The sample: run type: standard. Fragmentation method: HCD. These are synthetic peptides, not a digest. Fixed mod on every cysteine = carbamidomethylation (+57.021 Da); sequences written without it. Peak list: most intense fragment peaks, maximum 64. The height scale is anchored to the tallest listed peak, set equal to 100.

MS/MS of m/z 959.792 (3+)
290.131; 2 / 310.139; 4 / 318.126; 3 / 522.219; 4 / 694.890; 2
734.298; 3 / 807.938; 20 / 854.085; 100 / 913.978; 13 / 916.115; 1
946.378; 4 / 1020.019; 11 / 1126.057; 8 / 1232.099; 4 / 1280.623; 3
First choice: MWPPDPDPDPDPEPAGGSRPGPAVPGLR
Conf.: fairly high, 90%
Next best: none close
Cleavages seen: 8 of 27 | Observed mass: 2876.354 Da | Residues the ladder does not order: P4-D5, P6-D7, P8-D9, P10-D11, P12-E13, P14-R28
Peak labels:
290.131 → a2
310.139 → int. PPD
318.126 → b2
522.219 → int. PPDPD
694.890 → y15^2
807.938 → y17^2
854.085 → y26^3
913.978 → y19^2
916.115 → y27^3
1020.019 → y21^2
1126.057 → y23^2
1232.099 → y25^2
1280.623 → y26^2